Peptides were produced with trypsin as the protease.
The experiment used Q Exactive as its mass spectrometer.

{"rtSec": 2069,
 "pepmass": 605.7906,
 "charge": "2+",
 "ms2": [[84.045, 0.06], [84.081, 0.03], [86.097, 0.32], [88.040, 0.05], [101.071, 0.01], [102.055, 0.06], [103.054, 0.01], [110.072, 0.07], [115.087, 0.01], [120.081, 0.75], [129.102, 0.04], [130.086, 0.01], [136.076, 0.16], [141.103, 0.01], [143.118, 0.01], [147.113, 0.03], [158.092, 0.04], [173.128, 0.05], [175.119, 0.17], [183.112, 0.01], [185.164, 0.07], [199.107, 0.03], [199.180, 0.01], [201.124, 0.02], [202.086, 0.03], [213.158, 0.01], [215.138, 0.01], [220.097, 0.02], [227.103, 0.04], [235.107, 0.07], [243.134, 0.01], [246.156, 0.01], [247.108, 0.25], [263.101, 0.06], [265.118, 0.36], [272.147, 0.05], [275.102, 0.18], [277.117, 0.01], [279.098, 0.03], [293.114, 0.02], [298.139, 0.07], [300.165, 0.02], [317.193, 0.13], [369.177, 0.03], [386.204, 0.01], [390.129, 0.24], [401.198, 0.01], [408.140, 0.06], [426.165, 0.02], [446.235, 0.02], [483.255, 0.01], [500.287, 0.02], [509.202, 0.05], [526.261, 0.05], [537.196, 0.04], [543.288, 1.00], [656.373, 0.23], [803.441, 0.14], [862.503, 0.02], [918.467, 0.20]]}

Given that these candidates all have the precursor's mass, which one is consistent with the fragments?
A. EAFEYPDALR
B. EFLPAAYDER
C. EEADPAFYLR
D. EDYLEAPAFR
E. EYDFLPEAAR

E, namely EYDFLPEAAR. The counts of b and y ions that match are 1 for A, 2 for B, 1 for C, 3 for D and 11 for E.

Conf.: 99%
Fragment ions: y1 (175.119); y2 (246.156); y3 (317.193); y4 (446.235); y5 (543.288); y5(2+) (272.147); y6 (656.373); y7 (803.441); y8 (918.467); b2 (293.114); b3 (408.140); y1-NH3 (158.092); y3-NH3 (300.165); y5-NH3 (526.261); b2-H2O (275.102); b3-H2O (390.129); b4-H2O (537.196); a1 (102.055); a2 (265.118); internal PE-CO (199.107); internal PE (227.103); internal DF-CO (235.107); internal DF (263.101); internal YD (279.098); internal PEA (298.139); internal PEAA (369.177); internal YDF (426.165); E-H2O immonium (84.045); L/I immonium (86.097); D immonium (88.040); F immonium (120.081); Y immonium (136.076)